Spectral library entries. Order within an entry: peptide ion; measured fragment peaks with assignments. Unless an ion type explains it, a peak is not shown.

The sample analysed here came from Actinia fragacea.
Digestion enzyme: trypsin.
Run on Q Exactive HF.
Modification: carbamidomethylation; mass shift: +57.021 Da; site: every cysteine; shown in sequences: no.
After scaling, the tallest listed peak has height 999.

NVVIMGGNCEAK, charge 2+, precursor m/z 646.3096
m/z: 102.055; ab: 35; ann: immonium E
m/z: 129.102; ab: 245; ann: y1-H2O
m/z: 133.043; ab: 58; ann: immonium C(cam)
m/z: 147.112; ab: 118; ann: y1
m/z: 185.164; ab: 132; ann: internal VI-CO
m/z: 186.123; ab: 999; ann: a2
m/z: 213.160; ab: 108; ann: internal VI
m/z: 214.118; ab: 981; ann: b2
m/z: 296.160; ab: 48; ann: b3-NH3
m/z: 313.186; ab: 653; ann: b3
m/z: 329.182; ab: 106; ann: y3-H2O
m/z: 347.192; ab: 42; ann: y3
m/z: 426.270; ab: 109; ann: b4
m/z: 507.221; ab: 62; ann: y4
m/z: 621.267; ab: 47; ann: y5
m/z: 678.287; ab: 77; ann: y6
m/z: 735.306; ab: 572; ann: y7
m/z: 866.348; ab: 650; ann: y8
m/z: 979.429; ab: 532; ann: y9
m/z: 1078.500; ab: 491; ann: y10
Chance of being right: 99%

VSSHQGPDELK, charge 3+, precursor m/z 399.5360
m/z: 101.071; ab: 65; ann: immonium Q
m/z: 102.055; ab: 206; ann: immonium E
m/z: 110.071; ab: 978; ann: immonium H
m/z: 129.102; ab: 999; ann: y1-H2O
m/z: 130.086; ab: 539; ann: y1-NH3
m/z: 147.113; ab: 994; ann: y1
m/z: 159.112; ab: 220; ann: a2
m/z: 187.108; ab: 64; ann: b2
m/z: 242.186; ab: 78; ann: y2-H2O
m/z: 260.196; ab: 687; ann: y2
m/z: 270.107; ab: 78; ann: internal GPD
m/z: 294.119; ab: 281; ann: internal SSH-H2O
m/z: 312.129; ab: 420; ann: internal SSH
m/z: 342.129; ab: 135; ann: internal PDE
m/z: 353.156; ab: 159; ann: internal SHQ
m/z: 371.228; ab: 208; ann: y3-H2O
m/z: 389.238; ab: 181; ann: y3
m/z: 440.188; ab: 374; ann: internal SSHQ
m/z: 462.232; ab: 726; ann: y8^2
m/z: 504.265; ab: 72; ann: y4
m/z: 505.747; ab: 180; ann: y9^2
m/z: 521.248; ab: 129; ann: b5-H2O
m/z: 540.258; ab: 79; ann: y10-H2O^2
m/z: 540.754; ab: 87; ann: y10-NH3^2
m/z: 549.264; ab: 671; ann: y10^2
m/z: 601.320; ab: 186; ann: y5
m/z: 658.339; ab: 988; ann: y6
m/z: 768.386; ab: 227; ann: y7-H2O
m/z: 769.372; ab: 593; ann: y7-NH3
m/z: 786.398; ab: 275; ann: y7
Chance of being right: 99%

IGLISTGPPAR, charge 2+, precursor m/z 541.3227
m/z: 143.117; ab: 201; ann: a2
m/z: 158.092; ab: 31; ann: y1-NH3
m/z: 171.112; ab: 225; ann: b2
m/z: 173.128; ab: 39; ann: internal IS-CO
m/z: 175.118; ab: 161; ann: y1
m/z: 199.180; ab: 129; ann: internal LI-CO
m/z: 201.123; ab: 158; ann: internal IS
m/z: 227.175; ab: 38; ann: internal LI
m/z: 256.201; ab: 22; ann: a3
m/z: 284.196; ab: 382; ann: b3
m/z: 371.227; ab: 26; ann: internal GLIS
m/z: 423.232; ab: 53; ann: y4-NH3
m/z: 440.260; ab: 180; ann: y4
m/z: 480.255; ab: 35; ann: y5-NH3
m/z: 497.282; ab: 245; ann: y5
m/z: 598.328; ab: 246; ann: y6
m/z: 667.350; ab: 44; ann: y7-H2O
m/z: 685.359; ab: 999; ann: y7
m/z: 781.415; ab: 28; ann: y8-NH3
m/z: 798.444; ab: 372; ann: y8
m/z: 911.525; ab: 47; ann: y9
m/z: 912.521; ab: 54; ann: y9 M+1
m/z: 968.549; ab: 229; ann: y10
Chance of being right: 99%

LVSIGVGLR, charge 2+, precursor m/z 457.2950
m/z: 143.117; ab: 73; ann: internal IG-CO
m/z: 158.092; ab: 15; ann: y1-NH3
m/z: 159.113; ab: 25; ann: internal VS-CO
m/z: 171.112; ab: 27; ann: internal IG
m/z: 173.128; ab: 118; ann: internal SI-CO
m/z: 175.118; ab: 95; ann: y1
m/z: 185.164; ab: 866; ann: a2
m/z: 187.107; ab: 28; ann: internal VS
m/z: 201.123; ab: 35; ann: internal SI
m/z: 213.159; ab: 225; ann: b2
m/z: 258.144; ab: 40; ann: internal SIG
m/z: 282.180; ab: 70; ann: b3-H2O
m/z: 300.191; ab: 64; ann: b3
m/z: 327.202; ab: 18; ann: internal IGVG
m/z: 328.199; ab: 42; ann: y3-NH3
m/z: 345.224; ab: 38; ann: y3
m/z: 444.291; ab: 27; ann: y4
m/z: 484.286; ab: 27; ann: y5-NH3
m/z: 501.312; ab: 384; ann: y5
m/z: 614.396; ab: 107; ann: y6
m/z: 684.402; ab: 22; ann: y7-NH3
m/z: 701.428; ab: 999; ann: y7
m/z: 800.494; ab: 91; ann: y8
Chance of being right: 99%

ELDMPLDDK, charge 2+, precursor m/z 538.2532
m/z: 102.055; ab: 116; ann: a1
m/z: 104.053; ab: 181; ann: immonium M
m/z: 129.102; ab: 403; ann: y1-H2O
m/z: 130.086; ab: 64; ann: y1-NH3
m/z: 147.112; ab: 195; ann: y1
m/z: 215.138; ab: 560; ann: a2
m/z: 225.123; ab: 201; ann: b2-H2O
m/z: 243.133; ab: 110; ann: b2
m/z: 262.138; ab: 191; ann: y2
m/z: 294.154; ab: 54; ann: y5^2
m/z: 326.170; ab: 184; ann: internal PLD
m/z: 340.149; ab: 326; ann: b3-H2O
m/z: 358.160; ab: 57; ann: b3
m/z: 377.165; ab: 216; ann: y3
m/z: 441.197; ab: 182; ann: internal PLDD
m/z: 490.251; ab: 93; ann: y4
m/z: 569.290; ab: 64; ann: y5-H2O
m/z: 587.302; ab: 999; ann: y5
m/z: 718.342; ab: 124; ann: y6
m/z: 833.369; ab: 202; ann: y7
Chance of being right: 99%

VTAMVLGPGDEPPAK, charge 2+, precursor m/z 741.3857
m/z: 104.053; ab: 32; ann: immonium M
m/z: 129.102; ab: 96; ann: y1-H2O
m/z: 147.112; ab: 77; ann: y1
m/z: 155.081; ab: 24; ann: internal GP
m/z: 171.112; ab: 36; ann: internal LG
m/z: 173.091; ab: 33; ann: internal TA
m/z: 173.128; ab: 75; ann: a2
m/z: 175.090; ab: 24; ann: internal AM-CO
m/z: 183.112; ab: 159; ann: b2-H2O
m/z: 201.123; ab: 103; ann: b2
m/z: 203.084; ab: 88; ann: internal AM
m/z: 203.120; ab: 42; ann: internal MV-CO
m/z: 213.159; ab: 38; ann: internal VL
m/z: 231.115; ab: 79; ann: internal MV
m/z: 254.149; ab: 371; ann: b3-H2O
m/z: 270.107; ab: 31; ann: internal PGD
m/z: 272.159; ab: 246; ann: b3
m/z: 286.122; ab: 27; ann: internal TAM-H2O
m/z: 302.152; ab: 129; ann: internal AMV
m/z: 304.131; ab: 123; ann: internal TAM
m/z: 315.201; ab: 88; ann: y3
m/z: 367.232; ab: 33; ann: internal VLGP
m/z: 375.205; ab: 153; ann: a4
m/z: 385.188; ab: 94; ann: b4-H2O
m/z: 394.244; ab: 76; ann: y4-H2O
m/z: 401.222; ab: 28; ann: internal MVLG
m/z: 403.199; ab: 391; ann: b4
m/z: 405.702; ab: 36; ann: y8^2
m/z: 412.254; ab: 950; ann: y4
m/z: 415.234; ab: 27; ann: internal AMVL
m/z: 474.272; ab: 56; ann: a5
m/z: 484.256; ab: 56; ann: b5-H2O
m/z: 496.202; ab: 40; ann: internal PGDEP
m/z: 502.266; ab: 119; ann: b5
m/z: 523.285; ab: 91; ann: y5-H2O
m/z: 541.296; ab: 206; ann: y5
m/z: 597.338; ab: 36; ann: b6-H2O
m/z: 656.319; ab: 28; ann: y6
m/z: 713.344; ab: 42; ann: y7
m/z: 792.382; ab: 40; ann: y8-H2O
m/z: 810.396; ab: 565; ann: y8
m/z: 849.399; ab: 26; ann: y9-H2O
m/z: 867.417; ab: 999; ann: y9
m/z: 980.502; ab: 635; ann: y10
m/z: 1079.569; ab: 229; ann: y11
m/z: 1210.602; ab: 82; ann: y12
m/z: 1281.642; ab: 36; ann: y13
Chance of being right: 99%